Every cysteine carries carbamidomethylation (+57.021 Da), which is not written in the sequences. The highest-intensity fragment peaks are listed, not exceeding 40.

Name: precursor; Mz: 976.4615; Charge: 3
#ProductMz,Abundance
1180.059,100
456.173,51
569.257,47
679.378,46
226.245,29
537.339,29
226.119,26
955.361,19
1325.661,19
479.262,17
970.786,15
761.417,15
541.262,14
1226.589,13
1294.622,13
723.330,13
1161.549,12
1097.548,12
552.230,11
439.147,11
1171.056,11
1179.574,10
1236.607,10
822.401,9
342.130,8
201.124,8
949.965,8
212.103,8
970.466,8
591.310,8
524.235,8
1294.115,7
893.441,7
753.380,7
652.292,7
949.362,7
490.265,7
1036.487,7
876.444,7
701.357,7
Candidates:
1) NPEDIPW(+3.99)GEAGADFVVESTGVFTDKDK (35%)
Observed mass: 2926.363 Da
Peak identities: y6 753.380; y10 1097.548; y11 1226.589; y12 1325.661; y20++ 1036.487; y22++ 1180.059; y23++ 1236.607; y24++ 1294.115; b2 212.103; b4 456.173; b5 569.257; y22-H2O++ 1171.056; b4-NH3 439.147; b5-NH3 552.230; a5 541.262; precursor-NH3+++ 970.786; internal-PED 342.130; y24++ iso1 1294.622

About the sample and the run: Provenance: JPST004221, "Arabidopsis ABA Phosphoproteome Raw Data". Organism: Arabidopsis thaliana. The sample: strain: Col-0; genotype: wild type; material: shoot; treatment: abscisic acid (ABA); dose: 50 µM; time: 90 min; extract: phosphopeptide enrichment (HAMMOC). The protease used was trypsin. Recorded with HCD fragmentation (instrument: Q Exactive).